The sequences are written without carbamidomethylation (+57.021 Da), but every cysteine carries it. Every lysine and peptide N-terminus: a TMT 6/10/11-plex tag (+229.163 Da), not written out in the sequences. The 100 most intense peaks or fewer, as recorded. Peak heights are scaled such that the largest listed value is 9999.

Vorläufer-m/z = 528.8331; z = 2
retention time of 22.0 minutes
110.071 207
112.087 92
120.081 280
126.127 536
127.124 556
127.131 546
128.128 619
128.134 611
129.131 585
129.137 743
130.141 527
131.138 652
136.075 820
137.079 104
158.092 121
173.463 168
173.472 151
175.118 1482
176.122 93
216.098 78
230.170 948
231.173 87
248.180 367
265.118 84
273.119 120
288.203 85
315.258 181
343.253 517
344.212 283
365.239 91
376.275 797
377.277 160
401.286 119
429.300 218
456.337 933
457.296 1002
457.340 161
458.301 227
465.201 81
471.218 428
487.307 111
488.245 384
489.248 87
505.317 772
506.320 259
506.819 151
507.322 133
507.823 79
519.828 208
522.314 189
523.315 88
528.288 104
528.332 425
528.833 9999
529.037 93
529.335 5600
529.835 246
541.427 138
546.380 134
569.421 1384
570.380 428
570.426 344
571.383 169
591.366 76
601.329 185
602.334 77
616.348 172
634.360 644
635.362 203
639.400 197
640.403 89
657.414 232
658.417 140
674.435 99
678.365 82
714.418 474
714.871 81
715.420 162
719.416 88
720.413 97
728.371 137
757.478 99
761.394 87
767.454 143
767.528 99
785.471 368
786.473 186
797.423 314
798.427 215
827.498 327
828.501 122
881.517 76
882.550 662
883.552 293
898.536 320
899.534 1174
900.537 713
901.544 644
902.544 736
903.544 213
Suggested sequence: LLIPTDR - 0.95
Monoisotopic mass: 1055.6542 Da
Mass error: -2.4 ppm
Explained intensity: 65%
Bond coverage: 5 of 6
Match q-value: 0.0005
Protein match: Histone deacetylase-like protein (CTHT_0038040, G0S896)
Position in protein: 729-735
Protein's organism: Chaetomium thermophilum
Order not fixed by the main ion series: P4-T5
Labelled peaks:
175.118	y1
488.245	y4
601.329	y5
714.418	y6
343.253	b1
456.337	b2
569.421	b3
767.528	b5
882.550	b6
158.092	y1-17
273.119	y2-17
471.218	y4-17
315.258	a1
541.427	a3
519.828	prec-18^2
528.833	prec^2
112.087	immonium R-17
230.170	whole tag
126.127	reporter
127.124	reporter
127.131	reporter
128.128	reporter
128.134	reporter
129.131	reporter
129.137	reporter
130.141	reporter
131.138	reporter
176.122	y1 M+1
231.173	whole tag M+1
457.340	b2 M+1
489.248	y4 M+1
529.335	prec^2 M+1
529.835	prec^2 M+2
570.426	b3 M+1
602.334	y5 M+1
715.420	y6 M+1
883.552	b6 M+1

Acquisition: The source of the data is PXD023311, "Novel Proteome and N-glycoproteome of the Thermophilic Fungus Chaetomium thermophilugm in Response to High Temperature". This one is from Thermochaetoides thermophila. Conditions of this sample: strain: CGMCC 3.17990; material: mycelium; medium: CCM medium; time: 3 days growth; temperature: 30, 50 and 55 °C mixed in one TMT set; fraction: 16. Digestion was done with trypsin. Fragmentation was carried out by HCD, with Q Exactive Plus as the instrument.